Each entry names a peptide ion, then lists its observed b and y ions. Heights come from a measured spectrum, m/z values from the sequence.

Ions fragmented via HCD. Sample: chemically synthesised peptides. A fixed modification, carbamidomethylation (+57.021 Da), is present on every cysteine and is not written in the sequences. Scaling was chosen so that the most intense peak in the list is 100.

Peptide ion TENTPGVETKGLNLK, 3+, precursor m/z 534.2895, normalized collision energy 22
mz 231.098 abund 39 (b2+)
mz 345.140 abund 3 (b3+)
mz 387.248 abund 3 (y7++)
mz 446.188 abund 6 (b4+)
mz 529.814 abund 3 (y10++)
mz 544.345 abund 1 (y5+)
mz 578.340 abund 59 (y11++)
mz 628.864 abund 17 (y12++)
mz 685.886 abund 100 (y13++)
mz 750.407 abund 6 (y14++)
mz 1155.673 abund 1 (y11+)

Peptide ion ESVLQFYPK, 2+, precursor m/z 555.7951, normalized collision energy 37
mz 147.113 abund 14 (y1+)
mz 217.082 abund 10 (b2+)
mz 244.166 abund 100 (y2+)
mz 316.150 abund 3 (b3+)
mz 407.229 abund 26 (y3+)
mz 554.297 abund 18 (y4+)
mz 682.356 abund 17 (y5+)
mz 795.440 abund 20 (y6+)
mz 894.508 abund 3 (y7+)
mz 981.540 abund 2 (y8+)

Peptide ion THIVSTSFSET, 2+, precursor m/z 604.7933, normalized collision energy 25
mz 120.066 abund 100 (y1+)
mz 239.114 abund 30 (b2+)
mz 249.108 abund 23 (y2+)
mz 336.140 abund 23 (y3+)
mz 352.198 abund 33 (b3+)
mz 451.266 abund 32 (b4+)
mz 538.298 abund 15 (b5+)
mz 545.264 abund 76 (b10++)
mz 639.346 abund 23 (b6+)
mz 726.378 abund 49 (b7+)
mz 758.320 abund 21 (y7+)
mz 873.446 abund 66 (b8+)
mz 960.479 abund 64 (b9+)
mz 1089.521 abund 64 (b10+)

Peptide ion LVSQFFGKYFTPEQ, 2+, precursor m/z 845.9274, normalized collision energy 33
mz 147.076 abund 40 (y1+)
mz 213.160 abund 28 (b2+)
mz 276.119 abund 11 (y2+)
mz 300.192 abund 5 (b3+)
mz 373.172 abund 100 (y3+)
mz 428.250 abund 5 (b4+)
mz 474.219 abund 18 (y4+)
mz 575.319 abund 8 (b5+)
mz 609.321 abund 2 (b10++)
mz 621.288 abund 1 (y5+)
mz 722.387 abund 2 (b6+)
mz 779.409 abund 2 (b7+)
mz 907.504 abund 2 (b8+)
mz 912.446 abund 3 (y7+)
mz 969.468 abund 8 (y8+)
mz 1070.567 abund 7 (b9+)
mz 1116.536 abund 8 (y9+)
mz 1217.635 abund 5 (b10+)
mz 1263.604 abund 5 (y10+)
mz 1318.683 abund 3 (b11+)
mz 1478.695 abund 3 (y12+)

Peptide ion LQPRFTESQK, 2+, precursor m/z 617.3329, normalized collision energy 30
mz 147.113 abund 37 (y1+)
mz 242.150 abund 54 (b2+)
mz 275.171 abund 6 (y2+)
mz 362.203 abund 27 (y3+)
mz 480.251 abund 2 (b8++)
mz 491.246 abund 2 (y4+)
mz 495.304 abund 2 (b4+)
mz 496.762 abund 63 (y8++)
mz 560.791 abund 14 (y9++)
mz 592.294 abund 2 (y5+)
mz 739.362 abund 4 (y6+)
mz 743.420 abund 6 (b6+)
mz 872.462 abund 40 (b7+)
mz 959.495 abund 26 (b8+)
mz 992.516 abund 100 (y8+)
mz 1087.553 abund 43 (b9+)
mz 1120.575 abund 2 (y9+)

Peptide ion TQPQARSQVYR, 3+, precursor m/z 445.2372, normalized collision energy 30
mz 175.119 abund 3 (y1+)
mz 230.114 abund 8 (b2+)
mz 440.243 abund 3 (y7++)
mz 504.273 abund 5 (y8++)
mz 552.799 abund 100 (y9++)

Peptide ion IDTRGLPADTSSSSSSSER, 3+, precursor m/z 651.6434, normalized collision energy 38
mz 175.119 abund 38 (y1+)
mz 229.118 abund 10 (b2+)
mz 304.162 abund 4 (y2+)
mz 328.690 abund 4 (b6++)
mz 377.216 abund 10 (b7++)
mz 391.194 abund 13 (y3+)
mz 470.248 abund 8 (b9++)
mz 478.226 abund 29 (y4+)
mz 486.267 abund 13 (b4+)
mz 520.772 abund 6 (b10++)
mz 543.289 abund 25 (b5+)
mz 565.258 abund 62 (y5+)
mz 652.290 abund 89 (y6+)
mz 656.373 abund 100 (b6+)
mz 739.322 abund 92 (y7+)
mz 824.462 abund 31 (b8+)
mz 826.354 abund 95 (y8+)
mz 862.906 abund 2 (y17++)
mz 913.386 abund 55 (y9+)
mz 939.489 abund 81 (b9+)
mz 1014.433 abund 17 (y10+)
mz 1040.537 abund 6 (b10+)
mz 1127.569 abund 3 (b11+)
mz 1129.460 abund 11 (y11+)
mz 1200.497 abund 3 (y12+)

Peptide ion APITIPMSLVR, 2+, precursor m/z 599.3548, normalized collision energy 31
mz 169.097 abund 19 (b2+)
mz 175.119 abund 3 (y1+)
mz 282.181 abund 6 (b3+)
mz 351.702 abund 3 (y6++)
mz 383.229 abund 13 (b4+)
mz 474.303 abund 1 (y4+)
mz 496.313 abund 3 (b5+)
mz 563.836 abund 4 (y10++)
mz 605.344 abund 2 (y5+)
mz 702.397 abund 100 (y6+)
mz 815.481 abund 13 (y7+)
mz 916.528 abund 34 (y8+)
mz 1029.613 abund 12 (y9+)

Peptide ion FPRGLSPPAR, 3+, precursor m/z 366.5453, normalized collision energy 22
mz 172.108 abund 1 (y3++)
mz 175.119 abund 18 (y1+)
mz 220.634 abund 72 (y4++)
mz 245.128 abund 2 (b2+)
mz 246.156 abund 3 (y2+)
mz 264.150 abund 7 (y5++)
mz 286.171 abund 3 (b5++)
mz 329.687 abund 14 (b6++)
mz 343.209 abund 95 (y3+)
mz 378.214 abund 11 (b7++)
mz 427.254 abund 7 (y8++)
mz 440.262 abund 72 (y4+)
mz 458.251 abund 1 (b4+)
mz 475.780 abund 100 (y9++)
mz 527.294 abund 10 (y5+)
mz 571.335 abund 17 (b5+)
mz 658.367 abund 45 (b6+)

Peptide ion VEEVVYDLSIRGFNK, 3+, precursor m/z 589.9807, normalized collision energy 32
mz 147.113 abund 7 (y1+)
mz 229.118 abund 100 (b2+)
mz 261.156 abund 9 (y2+)
mz 358.161 abund 44 (b3+)
mz 411.235 abund 5 (y7++)
mz 457.229 abund 10 (b4+)
mz 465.246 abund 7 (y4+)
mz 467.777 abund 18 (y8++)
mz 525.291 abund 17 (y9++)
mz 606.822 abund 69 (y10++)
mz 621.347 abund 8 (y5+)
mz 656.356 abund 59 (y11++)
mz 705.891 abund 26 (y12++)
mz 734.431 abund 9 (y6+)
mz 770.412 abund 41 (y13++)
mz 821.463 abund 32 (y7+)
mz 834.933 abund 18 (y14++)
mz 934.547 abund 26 (y8+)
mz 1049.574 abund 38 (y9+)
mz 1212.637 abund 44 (y10+)
mz 1311.706 abund 12 (y11+)

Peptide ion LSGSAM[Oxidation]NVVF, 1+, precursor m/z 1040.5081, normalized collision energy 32
mz 201.123 abund 5 (b2+)
mz 265.155 abund 5 (y2+)
mz 345.177 abund 6 (b4+)
mz 416.214 abund 21 (b5+)
mz 563.249 abund 38 (b6+)
mz 677.292 abund 62 (b7+)
mz 776.361 abund 100 (b8+)
mz 875.429 abund 17 (b9+)

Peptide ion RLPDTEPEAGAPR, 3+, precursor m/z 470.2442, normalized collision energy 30
mz 175.119 abund 2 (y1+)
mz 236.137 abund 1 (y5++)
mz 270.192 abund 12 (b2+)
mz 272.172 abund 8 (y2+)
mz 343.209 abund 4 (y3+)
mz 349.185 abund 86 (y7++)
mz 400.230 abund 42 (y4+)
mz 471.267 abund 79 (y5+)
mz 482.272 abund 32 (b4+)
mz 583.320 abund 33 (b5+)
mz 600.310 abund 42 (y6+)
mz 697.363 abund 65 (y7+)
mz 712.362 abund 100 (b6+)
mz 938.458 abund 8 (b8+)